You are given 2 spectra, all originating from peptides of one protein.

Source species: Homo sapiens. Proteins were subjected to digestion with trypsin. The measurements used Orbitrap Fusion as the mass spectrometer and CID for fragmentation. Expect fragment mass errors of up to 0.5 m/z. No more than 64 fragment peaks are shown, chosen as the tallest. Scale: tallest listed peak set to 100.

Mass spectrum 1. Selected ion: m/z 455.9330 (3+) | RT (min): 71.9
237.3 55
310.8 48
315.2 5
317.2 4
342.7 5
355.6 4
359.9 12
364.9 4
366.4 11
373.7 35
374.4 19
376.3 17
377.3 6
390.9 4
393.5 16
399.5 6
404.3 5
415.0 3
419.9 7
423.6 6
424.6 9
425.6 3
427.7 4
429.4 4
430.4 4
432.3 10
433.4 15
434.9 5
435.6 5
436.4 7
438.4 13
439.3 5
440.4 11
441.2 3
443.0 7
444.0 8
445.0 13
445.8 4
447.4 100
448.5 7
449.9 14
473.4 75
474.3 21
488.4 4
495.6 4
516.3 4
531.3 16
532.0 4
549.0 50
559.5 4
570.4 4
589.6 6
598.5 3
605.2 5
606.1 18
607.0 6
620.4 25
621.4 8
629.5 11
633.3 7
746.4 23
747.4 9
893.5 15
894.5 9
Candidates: {"TSHGHLIFPK(tmt)": "almost certain"}
Peak assignments:
237.3 55 y2++
310.8 48 y3++
315.2 5 ?
317.2 4 b6++
342.7 5 ?
355.6 4 ?
359.9 12 ?
364.9 4 ?
366.4 11 ?
373.7 35 b7++
374.4 19 ?
376.3 17 y1
377.3 6 y1 isotope
390.9 4 ?
393.5 16 y8+++
399.5 6 ?
404.3 5 ?
415.0 3 ?
419.9 7 ?
423.6 6 ?
424.6 9 ?
425.6 3 ?
427.7 4 ?
429.4 4 ?
430.4 4 ?
432.3 10 ?
433.4 15 ?
434.9 5 ?
435.6 5 ?
436.4 7 ?
438.4 13 b8-H2O++
439.3 5 ?
440.4 11 ?
441.2 3 ?
443.0 7 ?
444.0 8 ?
445.0 13 ?
445.8 4 ?
447.4 100 b8++
448.5 7 ?
449.9 14 precursor-H2O+++
473.4 75 y2
474.3 21 y2 isotope
488.4 4 ?
495.6 4 ?
516.3 4 ?
531.3 16 ?
532.0 4 ?
549.0 50 ?
559.5 4 ?
570.4 4 ?
589.6 6 y8++
598.5 3 ?
605.2 5 ?
606.1 18 ?
607.0 6 ?
620.4 25 y3
621.4 8 y3 isotope
629.5 11 ?
633.3 7 b6
746.4 23 b7
747.4 9 b7 isotope
893.5 15 b8
894.5 9 b8 isotope

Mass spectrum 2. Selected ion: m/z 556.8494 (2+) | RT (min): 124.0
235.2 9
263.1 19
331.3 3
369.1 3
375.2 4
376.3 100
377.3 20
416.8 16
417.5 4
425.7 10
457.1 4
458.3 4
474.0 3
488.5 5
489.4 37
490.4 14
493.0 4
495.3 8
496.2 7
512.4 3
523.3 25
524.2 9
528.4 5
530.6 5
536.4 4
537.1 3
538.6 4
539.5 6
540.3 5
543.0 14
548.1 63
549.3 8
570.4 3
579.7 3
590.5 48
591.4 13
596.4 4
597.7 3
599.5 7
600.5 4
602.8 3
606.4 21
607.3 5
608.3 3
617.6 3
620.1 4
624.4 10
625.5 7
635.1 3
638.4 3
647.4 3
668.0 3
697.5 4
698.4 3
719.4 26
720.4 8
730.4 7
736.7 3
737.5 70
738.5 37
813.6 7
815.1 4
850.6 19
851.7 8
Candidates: {"VYLFTIK(tmt)": "almost certain"}
Peak assignments:
235.2 9 a2
263.1 19 b2
331.3 3 ?
369.1 3 ?
375.2 4 ?
376.3 100 y1
377.3 20 y1 isotope
416.8 16 y5-H2O++
417.5 4 ?
425.7 10 y5++
457.1 4 ?
458.3 4 ?
474.0 3 ?
488.5 5 ?
489.4 37 y2
490.4 14 y2 isotope
493.0 4 ?
495.3 8 a4
496.2 7 ?
512.4 3 ?
523.3 25 b4
524.2 9 b4 isotope
528.4 5 ?
530.6 5 ?
536.4 4 ?
537.1 3 ?
538.6 4 ?
539.5 6 ?
540.3 5 ?
543.0 14 ?
548.1 63 precursor-H2O++
549.3 8 ?
570.4 3 ?
579.7 3 ?
590.5 48 y3
591.4 13 y3 isotope
596.4 4 a5
597.7 3 ?
599.5 7 ?
600.5 4 ?
602.8 3 ?
606.4 21 b5-H2O
607.3 5 b5-H2O isotope
608.3 3 ?
617.6 3 ?
620.1 4 ?
624.4 10 b5
625.5 7 ?
635.1 3 ?
638.4 3 ?
647.4 3 ?
668.0 3 ?
697.5 4 ?
698.4 3 ?
719.4 26 b6-H2O
720.4 8 b6-H2O isotope
730.4 7 ?
736.7 3 ?
737.5 70 y4
738.5 37 y4 isotope
813.6 7 ?
815.1 4 ?
850.6 19 y5
851.7 8 y5 isotope

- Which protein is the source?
  Integrin alpha-2 (ITGA2, P17301).

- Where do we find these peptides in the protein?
  TSHGHLIFPK (412-421), VYLFTIK (527-533).

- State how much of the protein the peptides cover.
  Of 1181 residues, they cover 17 (1%).